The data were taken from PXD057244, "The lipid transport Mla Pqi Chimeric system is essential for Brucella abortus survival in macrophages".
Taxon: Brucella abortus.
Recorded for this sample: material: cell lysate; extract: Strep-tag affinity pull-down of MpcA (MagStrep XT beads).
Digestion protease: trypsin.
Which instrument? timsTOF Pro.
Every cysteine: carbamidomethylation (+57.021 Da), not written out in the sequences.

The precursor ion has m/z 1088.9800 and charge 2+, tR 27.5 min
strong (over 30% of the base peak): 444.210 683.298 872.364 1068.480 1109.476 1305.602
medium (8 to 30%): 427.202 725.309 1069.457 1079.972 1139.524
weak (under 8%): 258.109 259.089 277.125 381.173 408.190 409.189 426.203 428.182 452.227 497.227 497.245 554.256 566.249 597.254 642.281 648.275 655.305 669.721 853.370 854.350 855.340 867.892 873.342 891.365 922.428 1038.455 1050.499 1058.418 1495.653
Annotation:
ion	m/z
y8	872.36
b8	683.30
b14	1305.60
y4	444.21
b12	1109.48
y10	1068.48
y11	1139.52
precursor-H2O(2+)	1079.97
int PDDTPA	597.25
a8	655.31
b3	258.11
b11	1038.46
b5	426.20
y8-NH3	855.34
y2-NH3	259.09
b7	554.26
b5-H2O	408.19
y6-H2O	642.28
b6	497.23
y8-H2O	854.35
First choice: ADAPAAGEPEEAPVPDDTPAQE
ID confidence: 0.90
PTMs: none
Chemical formula: C91H137N23O39
Theoretical neutral mass: 2175.9444 Da
Matched intensity: 79%
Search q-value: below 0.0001
Source protein: Colicin V production protein, hypothetical (BruAb1_0470, Q57ER9)
Residues: 171-192
Precursor neutral mass: 2175.945 Da